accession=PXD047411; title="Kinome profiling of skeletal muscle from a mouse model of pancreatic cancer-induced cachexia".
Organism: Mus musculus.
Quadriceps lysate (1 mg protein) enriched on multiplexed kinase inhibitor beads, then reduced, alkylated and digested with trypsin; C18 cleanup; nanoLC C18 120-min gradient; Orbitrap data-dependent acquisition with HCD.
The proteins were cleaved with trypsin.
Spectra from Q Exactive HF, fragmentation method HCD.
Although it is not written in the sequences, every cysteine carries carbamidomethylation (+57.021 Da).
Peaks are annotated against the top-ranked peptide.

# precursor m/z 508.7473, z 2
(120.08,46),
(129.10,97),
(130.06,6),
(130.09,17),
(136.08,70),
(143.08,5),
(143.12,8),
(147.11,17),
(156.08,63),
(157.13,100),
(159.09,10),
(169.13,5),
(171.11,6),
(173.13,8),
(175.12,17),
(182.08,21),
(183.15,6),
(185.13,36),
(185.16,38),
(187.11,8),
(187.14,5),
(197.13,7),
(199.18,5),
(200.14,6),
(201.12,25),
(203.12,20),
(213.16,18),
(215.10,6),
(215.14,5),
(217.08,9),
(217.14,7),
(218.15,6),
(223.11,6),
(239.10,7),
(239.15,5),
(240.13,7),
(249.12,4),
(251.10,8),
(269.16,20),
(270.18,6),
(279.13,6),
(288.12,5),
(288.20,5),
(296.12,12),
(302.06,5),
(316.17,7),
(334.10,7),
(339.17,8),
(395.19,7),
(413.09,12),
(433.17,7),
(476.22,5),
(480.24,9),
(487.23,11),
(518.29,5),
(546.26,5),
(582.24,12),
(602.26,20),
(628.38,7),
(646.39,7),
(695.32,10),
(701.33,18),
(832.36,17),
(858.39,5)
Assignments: 156.08 y1; 269.16 y2; 487.23 y4; 602.26 y5; 701.33 y6; 832.36 y7; 185.13 b2; 316.17 b3; 157.13 a2; 334.10 int. DSM; 433.17 int. MVDS
Proposed peptide: AIMVDSMLH
Confidence in the match: 99%
Alternative assignments: -
Modifications: none; Formula: C43H73N11O13S2; Calculated monoisotopic mass: 1015.4831 Da; Precursor error: -3.0 ppm; Backbone bonds with an ion: 6 of 8; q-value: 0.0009; Protein: Ryanodine receptor 1 (Ryr1, E9PZQ0); Residues: 2577-2585; Cleavage: one end was not made by the enzyme; Residues the ladder does not order: A1-I2, S6-M7